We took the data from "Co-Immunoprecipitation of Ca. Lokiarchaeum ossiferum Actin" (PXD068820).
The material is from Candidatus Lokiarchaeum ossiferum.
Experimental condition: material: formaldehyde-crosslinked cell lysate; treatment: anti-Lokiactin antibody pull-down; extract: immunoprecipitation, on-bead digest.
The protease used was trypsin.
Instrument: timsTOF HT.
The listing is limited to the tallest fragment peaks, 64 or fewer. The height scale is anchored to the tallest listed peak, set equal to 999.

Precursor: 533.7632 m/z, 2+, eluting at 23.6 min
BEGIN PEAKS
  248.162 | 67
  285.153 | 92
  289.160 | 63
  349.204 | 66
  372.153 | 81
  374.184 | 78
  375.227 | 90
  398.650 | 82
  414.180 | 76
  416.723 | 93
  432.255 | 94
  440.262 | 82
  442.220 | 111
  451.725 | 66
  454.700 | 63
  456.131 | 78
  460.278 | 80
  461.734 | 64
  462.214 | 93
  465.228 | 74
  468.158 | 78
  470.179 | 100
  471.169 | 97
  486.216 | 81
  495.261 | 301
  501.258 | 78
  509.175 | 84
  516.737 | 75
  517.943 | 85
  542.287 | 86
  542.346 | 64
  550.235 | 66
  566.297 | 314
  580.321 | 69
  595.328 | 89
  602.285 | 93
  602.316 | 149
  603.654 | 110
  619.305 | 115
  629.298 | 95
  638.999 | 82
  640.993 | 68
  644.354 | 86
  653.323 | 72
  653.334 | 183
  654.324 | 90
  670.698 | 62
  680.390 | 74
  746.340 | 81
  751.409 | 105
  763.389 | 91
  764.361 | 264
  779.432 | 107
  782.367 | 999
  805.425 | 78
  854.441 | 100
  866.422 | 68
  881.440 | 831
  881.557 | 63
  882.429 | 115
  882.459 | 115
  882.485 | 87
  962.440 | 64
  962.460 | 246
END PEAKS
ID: NAVESAGFGSK 99%
Theoretical neutral mass: 1065.5091 Da
Precursor mass error: +2.6 ppm
Explained intensity: 37%
Bond coverage: 6 of 10
Taxon: Candidatus Lokiarchaeum
Observed mass: 1065.512 Da
Explained peaks: b3 285.153; y5 495.261; y6 566.297; b7 629.298; y7 653.323; y8-H2O 764.361; y8 782.367; y9 881.440